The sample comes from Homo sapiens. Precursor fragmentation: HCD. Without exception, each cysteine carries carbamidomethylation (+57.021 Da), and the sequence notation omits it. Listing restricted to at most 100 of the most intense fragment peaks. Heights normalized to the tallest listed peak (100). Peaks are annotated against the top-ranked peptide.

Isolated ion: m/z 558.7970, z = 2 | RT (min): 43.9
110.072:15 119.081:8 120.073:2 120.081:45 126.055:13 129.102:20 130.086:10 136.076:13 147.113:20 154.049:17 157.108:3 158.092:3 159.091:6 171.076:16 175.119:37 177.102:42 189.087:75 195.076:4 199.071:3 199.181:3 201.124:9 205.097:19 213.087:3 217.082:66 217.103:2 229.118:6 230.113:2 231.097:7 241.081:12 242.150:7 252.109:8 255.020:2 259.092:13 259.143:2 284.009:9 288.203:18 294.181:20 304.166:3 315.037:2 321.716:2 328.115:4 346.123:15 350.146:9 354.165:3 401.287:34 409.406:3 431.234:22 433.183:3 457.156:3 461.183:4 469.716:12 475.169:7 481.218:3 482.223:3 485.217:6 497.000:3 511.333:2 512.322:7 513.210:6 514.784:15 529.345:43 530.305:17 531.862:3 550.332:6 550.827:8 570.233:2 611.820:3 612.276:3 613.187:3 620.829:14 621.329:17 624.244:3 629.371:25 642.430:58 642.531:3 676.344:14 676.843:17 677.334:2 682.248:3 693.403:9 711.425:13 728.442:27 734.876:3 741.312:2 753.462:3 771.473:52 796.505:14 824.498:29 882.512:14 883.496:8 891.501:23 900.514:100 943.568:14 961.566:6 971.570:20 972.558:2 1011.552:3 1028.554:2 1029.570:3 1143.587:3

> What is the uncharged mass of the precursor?
Neutral mass = 2 × (m/z − 1.00728) = 1115.579 Da.

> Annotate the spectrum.
175.119 y1; 288.203 y2; 401.287 y3; 529.345 y4; 642.430 y5; 321.716 y5^2; 771.473 y6; 900.514 y7; 217.082 b2; 346.123 b3; 475.169 b4; 157.108 y1-H2O; 158.092 y1-NH3; 511.333 y4-H2O; 512.322 y4-NH3; 753.462 y6-H2O; 882.512 y7-H2O; 883.496 y7-NH3; 1011.552 y8-H2O; 199.071 b2-H2O; 328.115 b3-H2O; 457.156 b4-H2O; 189.087 a2; 231.097 internal-EE-CO; 241.081 internal-EE-H2O; 242.150 internal-LQ; 259.092 internal-EE

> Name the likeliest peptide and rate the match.
SEEELQLIR
Assignment confidence: almost certain